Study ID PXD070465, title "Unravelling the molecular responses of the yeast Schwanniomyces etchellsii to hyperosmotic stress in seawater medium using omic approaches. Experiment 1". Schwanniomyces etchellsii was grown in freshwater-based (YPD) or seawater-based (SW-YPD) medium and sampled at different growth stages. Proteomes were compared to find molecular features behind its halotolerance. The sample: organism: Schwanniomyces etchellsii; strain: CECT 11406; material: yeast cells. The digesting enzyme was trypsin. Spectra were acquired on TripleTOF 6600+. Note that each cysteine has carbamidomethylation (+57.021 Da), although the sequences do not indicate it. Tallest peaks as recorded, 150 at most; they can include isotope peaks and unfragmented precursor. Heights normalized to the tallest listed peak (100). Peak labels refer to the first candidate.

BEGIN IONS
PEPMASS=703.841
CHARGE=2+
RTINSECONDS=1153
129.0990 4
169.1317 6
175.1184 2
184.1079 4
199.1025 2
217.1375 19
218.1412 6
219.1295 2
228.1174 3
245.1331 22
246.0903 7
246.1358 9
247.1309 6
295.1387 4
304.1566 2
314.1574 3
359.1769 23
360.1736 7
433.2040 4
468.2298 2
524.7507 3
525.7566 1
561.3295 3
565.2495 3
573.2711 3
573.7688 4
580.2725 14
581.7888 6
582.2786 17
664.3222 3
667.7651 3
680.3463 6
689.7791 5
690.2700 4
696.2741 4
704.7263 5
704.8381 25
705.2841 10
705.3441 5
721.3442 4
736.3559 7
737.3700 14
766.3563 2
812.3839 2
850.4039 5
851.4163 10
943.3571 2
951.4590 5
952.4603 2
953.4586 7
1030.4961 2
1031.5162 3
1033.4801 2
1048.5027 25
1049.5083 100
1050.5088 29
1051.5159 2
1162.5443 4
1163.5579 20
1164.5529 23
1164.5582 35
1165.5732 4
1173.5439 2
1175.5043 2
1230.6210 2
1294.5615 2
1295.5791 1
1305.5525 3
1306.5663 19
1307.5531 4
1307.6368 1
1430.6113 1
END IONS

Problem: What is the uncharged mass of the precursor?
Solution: Neutral mass: 1405.667 Da; formula: (m/z − 1.00728) × 2.

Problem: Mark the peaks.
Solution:
- 175.12: y_1 +R
- 304.16: y_2 +E
- 433.20: y_3 +E
- 580.27: y_4 +F
- 736.36: y_6 +GV
- 850.40: y_7 +N
- 951.46: y_8 +T
- 1048.50: y_9 +P
- 524.75: y_9(2+)
- 1162.54: y_10 +N
- 581.79: y_10(2+)
- 245.13: b_2 +IM
- 359.18: b_3 +N
- 360.17: y_6-17(2+)
- 1030.50: y_9-18
- 573.27: y_10-17(2+)
- 217.14: a_2
- 218.14: a_2+i
- 246.14: b_2+i
- 952.46: y_8+i

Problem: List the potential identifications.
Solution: IMNPTNGVFEER
Estimated confidence: 99%

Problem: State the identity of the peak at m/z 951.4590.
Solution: m/z 951.4590 is labelled y_8, which refers to the last 8 residues (TNGVFEER), charge 1+.

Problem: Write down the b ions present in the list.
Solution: b2 and b3.

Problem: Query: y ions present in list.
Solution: y1, y2, y3, y4, y6, y7, y8, y9 and y10.